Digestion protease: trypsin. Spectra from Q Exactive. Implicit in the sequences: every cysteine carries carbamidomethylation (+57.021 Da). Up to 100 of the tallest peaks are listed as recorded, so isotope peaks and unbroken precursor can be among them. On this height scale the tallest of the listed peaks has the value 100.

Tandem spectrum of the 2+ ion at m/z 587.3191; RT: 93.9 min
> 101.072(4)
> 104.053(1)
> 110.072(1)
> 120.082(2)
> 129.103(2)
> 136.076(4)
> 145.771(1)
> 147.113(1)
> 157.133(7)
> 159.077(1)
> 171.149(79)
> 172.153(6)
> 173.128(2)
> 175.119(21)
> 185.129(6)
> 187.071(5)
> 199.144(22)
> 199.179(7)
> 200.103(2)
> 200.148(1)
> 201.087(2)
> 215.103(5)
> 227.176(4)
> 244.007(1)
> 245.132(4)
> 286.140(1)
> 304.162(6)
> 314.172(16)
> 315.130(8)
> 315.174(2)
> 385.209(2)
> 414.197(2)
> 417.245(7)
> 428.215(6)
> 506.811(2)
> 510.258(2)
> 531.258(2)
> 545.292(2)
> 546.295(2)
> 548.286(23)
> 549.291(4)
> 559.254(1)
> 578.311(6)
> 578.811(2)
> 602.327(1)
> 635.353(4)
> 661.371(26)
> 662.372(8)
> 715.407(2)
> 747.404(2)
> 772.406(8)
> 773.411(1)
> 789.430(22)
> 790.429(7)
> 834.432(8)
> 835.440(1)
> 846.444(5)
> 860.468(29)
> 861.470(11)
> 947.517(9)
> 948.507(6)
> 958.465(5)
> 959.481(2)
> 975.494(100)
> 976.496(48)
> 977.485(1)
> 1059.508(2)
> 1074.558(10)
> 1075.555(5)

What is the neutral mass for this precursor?
The neutral mass is 1172.624 Da, from (m/z − 1.00728) × 2.

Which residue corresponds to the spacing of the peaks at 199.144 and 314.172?
That is a gap of 115.028, so it matches aspartate (D) (residue mass 115.027).

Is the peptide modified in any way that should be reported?
Modifications to report: none.

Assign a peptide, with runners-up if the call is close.
VVDAQIMLER
P(correct): 99%

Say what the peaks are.
101.072: Imm-Q; 104.053: Imm-M; 159.077: DA-CO internal; 171.149: a2; 172.153: a2 13C; 175.119: y1; 187.071: DA internal; 199.144: b2; 200.103: AQ internal; 200.148: b2 13C; 215.103: VD internal; 245.132: IM internal; 286.140: VDA internal; 304.162: y2; 314.172: b3; 315.130: DAQ internal; 315.174: b3 13C; 385.209: b4; 414.197: VDAQ internal; 417.245: y3; 428.215: DAQI internal; 531.258: y4-NH3; 548.286: y4; 549.291: y4 13C; 578.311: parent-H2O++; 578.811: parent-H2O++ 13C; 661.371: y5; 662.372: y5 13C; 772.406: y6-NH3; 773.411: y6-NH3 13C; 789.430: y6; 790.429: y6 13C; 860.468: y7; 861.470: y7 13C; 958.465: y8-NH3; 975.494: y8; 976.496: y8 13C; 1074.558: y9; 1075.555: y9 13C

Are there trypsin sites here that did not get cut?
Count: 0.

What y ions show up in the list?
y1, y2, y3, y4, y5, y6, y7, y8 and y9.

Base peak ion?
The peak at m/z 975.494 is the ion y8, which here means the last 8 residues (DAQIMLER), charge 1+.